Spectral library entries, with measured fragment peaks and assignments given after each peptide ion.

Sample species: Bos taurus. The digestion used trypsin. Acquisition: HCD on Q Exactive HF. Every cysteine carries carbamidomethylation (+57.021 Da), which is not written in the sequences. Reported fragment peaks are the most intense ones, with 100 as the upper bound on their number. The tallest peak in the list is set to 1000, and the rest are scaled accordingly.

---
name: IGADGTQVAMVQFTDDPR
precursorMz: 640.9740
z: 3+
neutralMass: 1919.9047
mz_values: [110.07,120.08,129.10,130.09,133.04,136.08,147.11,156.08,159.09,169.10,171.11,173.13,175.12,181.10,182.08,183.11,183.15,185.16,186.12,187.14,197.13,200.14,201.12,202.08,212.10,213.16,215.14,217.14,219.15,226.12,227.49,228.14,229.12,233.17,242.15,255.15,261.16,272.17,297.15,328.18,425.21,459.21,462.70,467.23,490.23,496.25,497.24,498.28,500.21,513.28,538.29,563.33,599.29,603.28,613.32,623.31,624.31,625.29,632.32,643.30,644.29,653.30,671.39,696.35,697.36,711.31,712.33,724.36,728.34,742.37,743.42,746.83,747.33,750.34,766.38,768.37,776.44,785.37,795.40,803.38,813.40,840.42,841.45,854.37,861.37,863.47,878.40,914.43,923.41,944.44,945.40,977.48,1034.49,1035.50,1053.54,1054.54,1068.52,1108.52,1174.60,1175.62]
intensity_values: [172,234,131,45,54,135,89,47,57,45,78,50,288,38,53,42,52,170,71,128,49,122,96,50,102,66,80,40,41,46,56,71,42,112,51,54,72,1000,43,101,38,45,38,54,57,195,43,76,59,38,35,143,59,77,35,74,131,53,43,82,50,53,59,77,53,131,46,36,38,98,44,123,139,190,41,35,58,38,62,119,97,51,36,62,40,67,96,35,42,59,109,42,43,57,41,47,45,38,95,53]
ion: [null,"Imm-F",null,null,null,null,null,null,null,null,"b2",null,"y1",null,null,null,null,null,null,null,null,null,null,null,null,null,null,null,null,null,null,null,null,null,"b3","y2-17",null,"y2",null,null,null,null,null,null,null,null,"b6-18",null,null,null,null,null,null,"y5",null,null,null,"b7-18",null,"b7",null,null,null,null,null,null,null,"b8-18",null,"b8",null,null,null,"y6",null,null,null,null,"b9-18",null,"b9",null,null,null,"y7-17",null,"y7",null,null,"b10",null,"y8",null,null,null,null,null,"y9",null,null]
How sure: secure